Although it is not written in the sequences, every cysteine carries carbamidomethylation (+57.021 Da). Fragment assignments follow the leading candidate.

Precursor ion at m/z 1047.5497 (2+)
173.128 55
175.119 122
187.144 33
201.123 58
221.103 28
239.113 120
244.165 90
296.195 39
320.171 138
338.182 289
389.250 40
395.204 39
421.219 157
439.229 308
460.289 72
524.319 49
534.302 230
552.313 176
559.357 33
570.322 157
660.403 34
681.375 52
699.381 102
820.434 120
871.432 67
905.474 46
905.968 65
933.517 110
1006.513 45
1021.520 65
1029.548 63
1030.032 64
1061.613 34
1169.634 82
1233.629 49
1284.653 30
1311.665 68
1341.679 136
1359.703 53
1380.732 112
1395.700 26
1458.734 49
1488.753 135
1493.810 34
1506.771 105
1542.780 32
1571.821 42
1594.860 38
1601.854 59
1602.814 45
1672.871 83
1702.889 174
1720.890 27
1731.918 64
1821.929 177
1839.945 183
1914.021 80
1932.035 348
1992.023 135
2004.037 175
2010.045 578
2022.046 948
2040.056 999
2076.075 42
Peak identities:
ion	m/z
y1+	175.119
y3+	389.250
y4+	460.289
y5+	559.357
y6+	660.403
y7+	820.434
y8+	933.517
y12+	1542.780
b2+	201.123
b3+	338.182
b4+	439.229
b5+	552.313
b6+	699.381
b8+	871.432
b3-H2O+	320.171
b4-H2O+	421.219
b5-H2O+	534.302
b6-H2O+	681.375
a2+	173.128
a5+	524.319
Proposed peptides:
1. SLHTLFGDK(+162.05)LCTVATLR | 90%
Chemical formula: C91H152N24O30S
Monoisotopic mass: 2093.0827 Da
Explained intensity: 27%
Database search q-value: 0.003
Source protein: Albumin (ALB, P02768)
Location: 89-105
Species: Homo sapiens
Order not shown by the fragments: S1-L2, G7-D8, T15-L16

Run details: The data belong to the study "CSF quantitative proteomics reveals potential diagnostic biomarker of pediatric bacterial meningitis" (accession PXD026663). The biological source of the sample is Homo sapiens. Conditions of this sample: material: cerebrospinal fluid. Cleavage enzyme: trypsin. These spectra were measured on Q Exactive. The software merged each recognised isotope cluster into one peak at charge 1.